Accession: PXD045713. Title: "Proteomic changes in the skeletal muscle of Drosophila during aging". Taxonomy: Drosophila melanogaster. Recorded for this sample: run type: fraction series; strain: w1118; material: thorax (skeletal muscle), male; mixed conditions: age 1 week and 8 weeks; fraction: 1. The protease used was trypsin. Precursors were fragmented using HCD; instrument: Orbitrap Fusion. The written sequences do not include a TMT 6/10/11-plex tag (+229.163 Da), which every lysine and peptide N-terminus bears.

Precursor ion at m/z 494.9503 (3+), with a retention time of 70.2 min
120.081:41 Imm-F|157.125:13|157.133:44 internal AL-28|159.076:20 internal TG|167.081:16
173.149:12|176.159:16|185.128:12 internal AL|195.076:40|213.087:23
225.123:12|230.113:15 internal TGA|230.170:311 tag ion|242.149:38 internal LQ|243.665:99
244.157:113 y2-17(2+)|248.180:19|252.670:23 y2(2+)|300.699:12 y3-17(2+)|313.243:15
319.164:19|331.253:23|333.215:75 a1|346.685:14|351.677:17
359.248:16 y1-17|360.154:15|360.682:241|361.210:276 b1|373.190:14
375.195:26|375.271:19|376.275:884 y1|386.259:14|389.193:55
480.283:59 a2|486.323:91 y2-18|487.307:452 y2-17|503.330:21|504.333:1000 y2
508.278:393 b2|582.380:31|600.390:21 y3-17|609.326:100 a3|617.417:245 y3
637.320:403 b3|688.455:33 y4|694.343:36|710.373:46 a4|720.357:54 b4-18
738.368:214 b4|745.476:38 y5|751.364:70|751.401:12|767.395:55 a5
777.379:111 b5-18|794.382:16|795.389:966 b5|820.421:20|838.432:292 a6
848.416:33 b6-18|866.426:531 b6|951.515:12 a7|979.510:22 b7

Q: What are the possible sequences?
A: MFETGALQK (confident)

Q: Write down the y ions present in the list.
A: y1, y2, y3, y4 and y5.